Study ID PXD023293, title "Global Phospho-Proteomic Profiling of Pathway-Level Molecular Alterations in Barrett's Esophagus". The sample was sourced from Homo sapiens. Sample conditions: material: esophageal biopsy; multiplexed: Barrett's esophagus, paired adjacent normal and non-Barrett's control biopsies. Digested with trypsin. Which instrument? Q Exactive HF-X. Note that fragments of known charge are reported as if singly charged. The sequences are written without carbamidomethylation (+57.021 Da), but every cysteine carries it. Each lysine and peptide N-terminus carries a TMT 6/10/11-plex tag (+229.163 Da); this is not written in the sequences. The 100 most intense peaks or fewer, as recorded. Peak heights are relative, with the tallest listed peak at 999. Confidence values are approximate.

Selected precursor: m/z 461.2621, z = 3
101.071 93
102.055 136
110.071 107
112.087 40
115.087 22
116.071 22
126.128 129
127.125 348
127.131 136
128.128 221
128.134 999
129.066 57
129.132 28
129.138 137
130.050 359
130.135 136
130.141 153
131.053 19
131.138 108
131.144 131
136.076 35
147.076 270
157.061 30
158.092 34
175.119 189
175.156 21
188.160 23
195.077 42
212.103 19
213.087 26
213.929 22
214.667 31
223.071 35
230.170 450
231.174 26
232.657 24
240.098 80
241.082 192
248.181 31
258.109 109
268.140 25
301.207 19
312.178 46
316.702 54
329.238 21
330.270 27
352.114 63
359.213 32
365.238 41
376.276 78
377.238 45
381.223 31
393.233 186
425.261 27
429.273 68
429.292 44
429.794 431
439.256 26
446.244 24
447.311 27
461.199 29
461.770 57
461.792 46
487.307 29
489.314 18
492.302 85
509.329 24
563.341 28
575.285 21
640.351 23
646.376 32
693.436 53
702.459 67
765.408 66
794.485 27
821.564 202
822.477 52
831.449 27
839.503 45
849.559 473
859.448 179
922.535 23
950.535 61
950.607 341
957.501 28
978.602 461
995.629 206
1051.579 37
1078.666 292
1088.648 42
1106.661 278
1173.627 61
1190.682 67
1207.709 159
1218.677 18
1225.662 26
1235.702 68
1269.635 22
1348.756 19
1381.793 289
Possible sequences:
- YVKEQEQ 95%
Modified residues: only the fixed ones
Theoretical neutral mass: 1380.7655 Da
Precursor mass error: -0.7 ppm
Share of listed intensity explained: 61%
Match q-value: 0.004
Organism: Homo sapiens
Precursor neutral mass: 1380.764 Da
Order not fixed by the main ion series: none
Fragment assignments: y1 (147.08), b1 (393.23), b2 (492.30), b3 (849.56), b4 (978.60), b5 (1106.66), b6 (1235.70), y1-H2O (129.07), y2-H2O (258.11), b5-H2O (1088.65), b6-NH3 (1218.68), a1 (365.24), a3 (821.56), a4 (950.61), a5 (1078.67), a6 (1207.71), immonium Q (101.07), immonium E (102.06), immonium Y (136.08), whole tag (230.17), tag reporter (126.13), tag reporter (127.13), tag reporter (127.13), tag reporter (128.13), tag reporter (128.13), tag reporter (129.13), tag reporter (129.14), tag reporter (130.14), tag reporter (130.14), tag reporter (131.14), tag reporter (131.14), whole tag isotope (231.17)